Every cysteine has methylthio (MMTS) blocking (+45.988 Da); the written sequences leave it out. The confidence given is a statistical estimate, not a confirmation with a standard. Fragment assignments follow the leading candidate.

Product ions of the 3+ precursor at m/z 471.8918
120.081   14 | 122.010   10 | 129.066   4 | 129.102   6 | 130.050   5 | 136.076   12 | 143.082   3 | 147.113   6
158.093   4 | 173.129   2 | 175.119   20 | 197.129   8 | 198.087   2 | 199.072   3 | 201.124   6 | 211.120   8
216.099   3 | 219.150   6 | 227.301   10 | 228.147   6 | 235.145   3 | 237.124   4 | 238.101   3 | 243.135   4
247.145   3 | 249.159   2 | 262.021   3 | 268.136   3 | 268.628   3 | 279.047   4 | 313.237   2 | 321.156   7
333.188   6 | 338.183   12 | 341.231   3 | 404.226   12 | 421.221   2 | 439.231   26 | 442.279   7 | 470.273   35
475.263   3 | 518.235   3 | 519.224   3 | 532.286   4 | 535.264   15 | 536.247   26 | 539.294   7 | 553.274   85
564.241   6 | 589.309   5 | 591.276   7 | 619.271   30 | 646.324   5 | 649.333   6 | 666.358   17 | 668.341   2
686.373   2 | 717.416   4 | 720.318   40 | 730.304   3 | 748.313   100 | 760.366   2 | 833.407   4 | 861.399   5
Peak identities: 136.076: immonium Y; 158.093: y1-NH3; 175.119: y1; 198.087: int(NT-H2O); 211.120: b2-NH3; 216.099: int(NT); 228.147: b2; 243.135: int(LE); 268.136: y4-H2O^2+; 268.628: y4-NH3^2+; 279.047: int(EC); 313.237: a3; 321.156: y2-NH3; 338.183: y2; 341.231: b3; 421.221: y3-H2O; 439.231: y3; 442.279: a4; 470.273: b4; 535.264: y4-H2O; 536.247: y4-NH3; 553.274: y4; 591.276: a5; 619.271: b5; 649.333: y5-NH3; 666.358: y5; 720.318: a6; 730.304: b6-H2O; 748.313: b6; 833.407: a7; 861.399: b7
Candidate sequences: {"ARLECEINTYR": 0.99}
Modified residues: only the fixed ones
Formula: C58H96N18O19S2
Error: -0.3 ppm
Matched intensity: 75%
Cleavages seen: 9 of 10
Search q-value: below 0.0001
Neutral mass: 1412.654 Da
Order not shown by the fragments: A1-R2

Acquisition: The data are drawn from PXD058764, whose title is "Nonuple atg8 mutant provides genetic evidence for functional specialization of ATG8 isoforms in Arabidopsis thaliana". The biological material was derived from Arabidopsis thaliana. Sample details: strain: Col-0; material: seedlings, 7-day-old; extract: streptavidin pull-down of biotinylated proteins, on-bead trypsin digest. Protease for the digest: trypsin. Measured on Orbitrap Exploris 480 (HCD).